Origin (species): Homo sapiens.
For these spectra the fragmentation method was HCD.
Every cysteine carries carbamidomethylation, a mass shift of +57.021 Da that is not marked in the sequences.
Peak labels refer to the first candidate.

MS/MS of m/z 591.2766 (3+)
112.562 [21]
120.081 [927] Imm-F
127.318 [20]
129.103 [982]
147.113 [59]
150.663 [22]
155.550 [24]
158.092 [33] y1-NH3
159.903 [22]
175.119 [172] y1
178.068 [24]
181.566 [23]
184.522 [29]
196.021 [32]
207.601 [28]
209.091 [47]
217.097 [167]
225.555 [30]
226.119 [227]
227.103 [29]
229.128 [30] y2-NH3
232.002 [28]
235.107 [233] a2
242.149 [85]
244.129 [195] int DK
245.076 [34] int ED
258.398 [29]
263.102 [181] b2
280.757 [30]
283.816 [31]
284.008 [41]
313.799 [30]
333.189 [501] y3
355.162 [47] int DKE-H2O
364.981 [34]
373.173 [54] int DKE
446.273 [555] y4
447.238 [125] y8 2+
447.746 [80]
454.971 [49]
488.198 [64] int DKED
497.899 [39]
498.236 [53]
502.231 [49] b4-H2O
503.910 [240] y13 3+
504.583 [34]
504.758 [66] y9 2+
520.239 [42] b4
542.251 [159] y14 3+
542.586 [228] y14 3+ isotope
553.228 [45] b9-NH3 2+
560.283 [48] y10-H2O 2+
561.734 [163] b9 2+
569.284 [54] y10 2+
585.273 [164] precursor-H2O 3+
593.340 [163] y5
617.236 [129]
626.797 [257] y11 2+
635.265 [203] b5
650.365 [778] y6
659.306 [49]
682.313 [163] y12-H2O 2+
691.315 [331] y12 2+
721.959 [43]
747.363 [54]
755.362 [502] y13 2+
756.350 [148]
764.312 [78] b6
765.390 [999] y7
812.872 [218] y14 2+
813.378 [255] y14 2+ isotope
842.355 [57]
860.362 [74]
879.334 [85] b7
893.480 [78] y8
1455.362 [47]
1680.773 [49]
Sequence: FDKEDEDKDGFISAR
Estimated confidence: 99%
Cleavages seen: 13 of 14